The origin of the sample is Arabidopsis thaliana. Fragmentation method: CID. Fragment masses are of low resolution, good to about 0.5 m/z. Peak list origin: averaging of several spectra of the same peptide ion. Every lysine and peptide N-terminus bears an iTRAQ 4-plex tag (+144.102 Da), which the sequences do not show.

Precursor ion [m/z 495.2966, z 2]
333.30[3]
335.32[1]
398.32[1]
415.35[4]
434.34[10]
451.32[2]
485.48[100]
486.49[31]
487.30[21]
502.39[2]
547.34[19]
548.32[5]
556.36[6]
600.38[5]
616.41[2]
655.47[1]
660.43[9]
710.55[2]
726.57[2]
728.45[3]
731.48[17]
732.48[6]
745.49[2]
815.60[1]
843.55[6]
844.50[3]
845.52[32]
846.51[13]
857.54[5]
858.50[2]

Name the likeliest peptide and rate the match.
- NAILTASR [near certain, 99%]

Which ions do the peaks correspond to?
| m/z | ion |
|---|---|
| 333.30 | y3 +ASR |
| 434.34 | y4 +T |
| 547.34 | y5 +L |
| 660.43 | y6 +I |
| 731.48 | y7 +A |
| 556.36 | b4 |
| 728.45 | b6 +TA |
| 815.60 | b7 +S |
| 415.35 | a3 |
| 548.32 | y5 M+1 |
| 732.48 | y7 M+1 |